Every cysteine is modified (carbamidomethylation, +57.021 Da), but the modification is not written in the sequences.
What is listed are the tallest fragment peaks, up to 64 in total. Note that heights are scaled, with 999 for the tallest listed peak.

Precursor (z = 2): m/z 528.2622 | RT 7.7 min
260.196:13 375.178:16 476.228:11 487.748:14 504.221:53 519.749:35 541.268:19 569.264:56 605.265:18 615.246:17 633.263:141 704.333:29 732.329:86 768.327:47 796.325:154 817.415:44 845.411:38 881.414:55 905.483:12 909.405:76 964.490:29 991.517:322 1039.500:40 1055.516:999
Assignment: RAM(+15.99)EEYIK
Assignment confidence: 0.99
Modified residues: oxidation on M3 | Elemental formula: C45H74N12O15S | Calculated mass: 1054.5117 Da | Bonds covered: 5 of 7 | Protein match: Uncharacterized protein (Amuc_1656, B2UM31) | Position in protein: 87-94 | Measured neutral mass: 1054.510 Da
Labelled peaks:
1055.516	parent+
796.325	b6+
633.263	b5+
732.329	b6-CH4SO+
909.405	b7+
569.264	b5-CH4SO+
881.414	a7+
504.221	b4+
768.327	a6+
845.411	b7-CH4SO+
519.749	parent-NH3++
605.265	a5+
615.246	b5-H2O+
375.178	b3+
260.196	y2+
476.228	a4+

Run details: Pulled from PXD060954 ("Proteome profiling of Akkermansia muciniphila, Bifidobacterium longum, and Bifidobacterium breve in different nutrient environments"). Organism(s): Akkermansia muciniphila ATCC BAA-835. The study asks how glycans shape growth and protein expression of Akkermansia muciniphila, Bifidobacterium breve and Bifidobacterium longum in monoculture and pairwise co-culture. Cultures were grown anaerobically for 24 h in BHI base medium alone or with glucose + N-acetylglucosamine, mucin or arabinoxylan, with three biological replicates each, and analysed by label-free proteomics. Sample details: strain: ATCC BAA-835; treatment: monoculture; medium: BHI base medium; material: cell pellet; time: 24 h. The protein sample was treated with trypsin for digestion. Acquisition was done on timsTOF Pro.